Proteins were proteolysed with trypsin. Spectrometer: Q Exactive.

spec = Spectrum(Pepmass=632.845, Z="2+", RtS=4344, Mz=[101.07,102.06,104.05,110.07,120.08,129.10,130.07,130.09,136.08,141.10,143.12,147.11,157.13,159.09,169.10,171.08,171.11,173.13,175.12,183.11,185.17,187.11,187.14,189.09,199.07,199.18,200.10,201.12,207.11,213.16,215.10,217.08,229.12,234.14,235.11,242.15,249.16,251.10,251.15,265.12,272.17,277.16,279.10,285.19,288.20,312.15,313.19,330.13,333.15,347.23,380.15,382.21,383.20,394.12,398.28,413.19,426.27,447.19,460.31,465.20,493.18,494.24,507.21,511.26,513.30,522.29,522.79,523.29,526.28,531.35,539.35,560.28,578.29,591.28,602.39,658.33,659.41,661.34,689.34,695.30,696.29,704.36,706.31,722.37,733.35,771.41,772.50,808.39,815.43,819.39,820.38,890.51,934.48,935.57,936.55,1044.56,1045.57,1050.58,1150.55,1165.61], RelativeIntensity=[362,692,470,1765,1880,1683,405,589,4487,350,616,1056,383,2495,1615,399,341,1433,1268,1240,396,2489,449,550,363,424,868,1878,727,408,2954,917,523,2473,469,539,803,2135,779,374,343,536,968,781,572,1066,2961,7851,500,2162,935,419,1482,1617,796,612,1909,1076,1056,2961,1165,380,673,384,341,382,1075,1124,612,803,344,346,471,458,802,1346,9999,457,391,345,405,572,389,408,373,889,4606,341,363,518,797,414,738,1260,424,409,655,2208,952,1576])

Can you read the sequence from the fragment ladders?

The 2+ precursor at m/z 632.845 corresponds to a neutral mass of 1263.675 Da.

y-ion series, C-terminus onward, starting at 19.018 (water plus a proton):
y1 147.11: +128.09 = K
y2 234.14: +87.03 = S
y3 347.23: +113.09 = L/I
y4 460.31: +113.08 = L/I
y5 531.35: +71.04 = A
y6 602.39: +71.04 = A
y7 659.41: +57.02 = G
y8 772.50: +113.09 = L/I
y10 1050.58: +278.08 = a gap that fits D + Y, or M + M(+15.99) (order open)
y11 1165.61: +115.03 = D
Gap from the last y ion to MH+: 99.07 = V

Start at 1.007 (a proton) and follow the b series from the N-terminus:
b2 215.10: +214.09 = a gap that fits D + V (order open)
b3 330.13: +115.03 = D

b 330.13 plus y 772.50 differs from the neutral mass plus two protons by 163.06 = Y

Peptide matched to the spectrum: VDDYIGAALISK, computed mass 1263.671 Da. These steps cannot tell L from I.

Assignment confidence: 99%
Peak identities: y(1)-H2O+ at 129.10, y(1)-NH3+ at 130.09, Imm-Y at 136.08, internal IG-CO at 143.12, y(1)+ at 147.11, internal IG at 171.11, internal IS-CO at 173.13, internal IS-H2O at 183.11, a(2)+ at 187.11, internal GAA at 200.10, internal IS at 201.12, b(2)+ at 215.10, y(2)+ at 234.14, internal IGA at 242.15, internal YI-CO at 249.16, internal DY-CO at 251.10, internal YI at 277.16, internal DY at 279.10, internal IGAA at 313.19, b(3)+ at 330.13, y(3)+ at 347.23, internal DDY at 394.12, y(4)+ at 460.31, internal DDYI at 507.21, y(5)+ at 531.35, y(6)+ at 602.39, y(7)+ at 659.41, y(8)+ at 772.50, y(10)+ at 1050.58, y(11)+ at 1165.61